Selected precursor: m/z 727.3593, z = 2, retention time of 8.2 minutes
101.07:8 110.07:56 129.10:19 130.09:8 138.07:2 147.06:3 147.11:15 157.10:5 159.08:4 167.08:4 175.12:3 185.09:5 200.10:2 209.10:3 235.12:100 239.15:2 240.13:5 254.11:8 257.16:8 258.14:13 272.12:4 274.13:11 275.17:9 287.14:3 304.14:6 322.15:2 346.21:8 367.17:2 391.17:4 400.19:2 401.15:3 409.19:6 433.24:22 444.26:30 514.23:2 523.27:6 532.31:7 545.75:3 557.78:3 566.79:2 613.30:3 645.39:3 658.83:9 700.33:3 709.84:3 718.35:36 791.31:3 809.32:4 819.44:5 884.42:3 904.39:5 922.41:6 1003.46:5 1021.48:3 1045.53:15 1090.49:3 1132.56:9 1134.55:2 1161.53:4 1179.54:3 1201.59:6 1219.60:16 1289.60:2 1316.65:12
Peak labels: 147.11 -> y1, 275.17 -> y2, 346.21 -> y3, 433.24 -> y4, 532.31 -> y5, 645.39 -> y6, 819.44 -> y7, 1045.53 -> y9, 523.27 -> y9++, 1132.56 -> y10, 566.79 -> y10++, 1219.60 -> y11, 1316.65 -> y12, 658.83 -> y12++, 235.12 -> b2, 322.15 -> b3, 809.32 -> b7, 922.41 -> b8, 1021.48 -> b9, 1179.54 -> b11, 129.10 -> y1-H2O, 130.09 -> y1-NH3, 257.16 -> y2-H2O, 258.14 -> y2-NH3, 557.78 -> y10-H2O++, 1201.59 -> y11-H2O, 304.14 -> b3-H2O, 391.17 -> b4-H2O, 791.31 -> b7-H2O, 904.39 -> b8-H2O, 1003.46 -> b9-H2O, 1090.49 -> b10-H2O, 545.75 -> b10-H2O++, 1161.53 -> b11-H2O, 1289.60 -> b12-H2O, 718.35 -> p-H2O++, 157.10 -> internal PS-CO, 159.08 -> internal SA, 167.08 -> internal PS-H2O, 185.09 -> internal PS, 200.10 -> internal AQ, 254.11 -> internal PSS-H2O, 272.12 -> internal PSS, 287.14 -> internal SAQ, 401.15 -> internal PEC(pam), 514.23 -> internal PEC(pam)L, 613.30 -> internal PEC(pam)LV, 700.33 -> internal PEC(pam)LVS, 101.07 -> imm(Q), 110.07 -> imm(H)
Proposed sequence: HPSSPEC(pam)LVSAQK, 90%
PTMs: propionamide on C7
Formula: C61H100N18O21S
Intensity explained: 86%
Bonds covered: 11 of 12
Protein: Nuclear mitotic apparatus protein 1 (NUMA1, Q14980)
Taxon: Homo sapiens
Stretches of unproven order: P5-E6

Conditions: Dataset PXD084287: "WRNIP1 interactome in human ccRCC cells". Species: Homo sapiens. Recorded for this sample: strain: 786-O; material: cell lysate immunoprecipitate; health: clear cell renal cell carcinoma; treatment: MG132; time: 6 h; extract: anti-WRNIP1 immunoprecipitation. Digestion of the proteins employed trypsin. The peptide ions were fragmented by HCD; the mass spectrometer was Q Exactive HF.